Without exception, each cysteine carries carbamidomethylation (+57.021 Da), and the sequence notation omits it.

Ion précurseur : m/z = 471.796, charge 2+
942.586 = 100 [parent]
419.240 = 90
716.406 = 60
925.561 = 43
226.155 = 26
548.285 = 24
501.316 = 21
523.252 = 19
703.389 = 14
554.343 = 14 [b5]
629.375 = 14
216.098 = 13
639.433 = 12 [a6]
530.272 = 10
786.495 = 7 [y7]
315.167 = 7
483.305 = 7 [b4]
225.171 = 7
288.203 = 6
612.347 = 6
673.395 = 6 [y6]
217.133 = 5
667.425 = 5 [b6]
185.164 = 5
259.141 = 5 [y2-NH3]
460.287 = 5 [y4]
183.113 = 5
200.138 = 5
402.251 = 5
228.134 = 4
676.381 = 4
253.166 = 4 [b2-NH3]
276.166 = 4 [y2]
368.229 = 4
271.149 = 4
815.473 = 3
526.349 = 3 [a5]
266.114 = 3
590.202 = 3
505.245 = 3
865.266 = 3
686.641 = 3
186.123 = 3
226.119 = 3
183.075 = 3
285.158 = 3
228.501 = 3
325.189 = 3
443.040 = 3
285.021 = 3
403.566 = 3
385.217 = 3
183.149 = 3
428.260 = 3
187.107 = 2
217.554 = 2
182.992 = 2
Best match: RLNVALTR - 90%
Molecular formula: C40H75N15O11 | Theoretical neutral mass: 941.5770 Da | Explained intensity: 27% | Residues whose order the peaks leave open: N3-V4, T7-R8

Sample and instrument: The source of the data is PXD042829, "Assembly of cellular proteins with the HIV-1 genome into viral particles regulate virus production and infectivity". organism=Homo sapiens. Experimental condition: strain: SupT1; material: Flag immunoprecipitate from cell lysate. The digest was prepared with trypsin. Analysis was carried out on Q Exactive. Peaks come from MaxQuant's processed lists, in which most multiply charged fragments are given as 1+.